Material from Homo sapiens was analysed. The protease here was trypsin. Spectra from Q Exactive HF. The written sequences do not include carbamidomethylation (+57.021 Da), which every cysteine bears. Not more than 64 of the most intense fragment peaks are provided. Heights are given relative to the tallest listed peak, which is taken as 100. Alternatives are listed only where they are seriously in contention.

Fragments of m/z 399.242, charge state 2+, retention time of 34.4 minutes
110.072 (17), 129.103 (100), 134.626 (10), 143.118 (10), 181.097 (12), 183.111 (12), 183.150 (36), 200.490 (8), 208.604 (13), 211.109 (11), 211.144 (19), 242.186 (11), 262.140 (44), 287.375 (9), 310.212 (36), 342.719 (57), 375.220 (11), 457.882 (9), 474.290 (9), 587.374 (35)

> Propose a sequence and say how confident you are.
[Gln->pyro-Glu]-QVIVIDK
Assignment confidence: 0.99
Lower-ranked matches: none

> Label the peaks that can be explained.
129.10 → y1-H2O
183.11 → a2
211.11 → b2
262.14 → y2
375.22 → y3
474.29 → y4
587.37 → y5

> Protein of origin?
Glutamate receptor-interacting protein 1 (GRIP1, Q9Y3R0), residues 276 to 282.

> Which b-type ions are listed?
b2.